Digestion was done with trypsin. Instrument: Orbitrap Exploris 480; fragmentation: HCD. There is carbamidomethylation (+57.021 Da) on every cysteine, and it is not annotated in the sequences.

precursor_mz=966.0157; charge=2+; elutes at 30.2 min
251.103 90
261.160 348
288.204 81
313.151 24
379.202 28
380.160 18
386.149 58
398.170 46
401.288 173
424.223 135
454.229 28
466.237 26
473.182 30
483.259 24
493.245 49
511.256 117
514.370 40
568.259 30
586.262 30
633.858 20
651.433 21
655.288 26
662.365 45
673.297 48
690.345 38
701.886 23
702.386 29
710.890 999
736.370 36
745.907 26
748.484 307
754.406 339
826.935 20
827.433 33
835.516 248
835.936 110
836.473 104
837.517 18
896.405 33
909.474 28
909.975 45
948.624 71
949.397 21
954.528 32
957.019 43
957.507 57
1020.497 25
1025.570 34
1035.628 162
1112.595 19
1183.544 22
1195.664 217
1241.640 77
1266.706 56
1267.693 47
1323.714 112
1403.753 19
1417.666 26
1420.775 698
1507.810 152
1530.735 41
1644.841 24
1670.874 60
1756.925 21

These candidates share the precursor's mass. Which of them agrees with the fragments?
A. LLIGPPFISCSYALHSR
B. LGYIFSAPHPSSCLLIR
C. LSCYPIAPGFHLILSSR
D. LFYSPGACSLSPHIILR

D
How many b and y ions does each candidate match? 2 for A, 7 for B, 2 for C and 28 for D.

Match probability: 99%
Ion assignments:
251.103,int. YS
261.160,b2
288.204,y2
313.151,int. SPGA
380.160,int. FYS-H2O
386.149,int. PGAC
398.170,int. FYS
401.288,y3
424.223,b3
473.182,int. PGACS
483.259,a4
493.245,b4-H2O
511.256,b4
514.370,y4
633.858,y11(2+)
651.433,y5
662.365,y12(2+)
701.886,y13-H2O(2+)
702.386,y13-NH3(2+)
710.890,y13(2+)
736.370,b7
748.484,y6
754.406,y14(2+)
826.935,y15-H2O(2+)
827.433,y15-NH3(2+)
835.516,y7
835.936,y15(2+)
896.405,b8
909.474,y16(2+)
909.975,y16(2+) 13C
957.019,precursor-H2O(2+)
957.507,precursor-NH3(2+)
1035.628,y9
1183.544,b11
1195.664,y10
1266.706,y11
1323.714,y12
1403.753,y13-NH3
1417.666,b13
1420.775,y13
1507.810,y14
1530.735,b14
1670.874,y15
1756.925,b16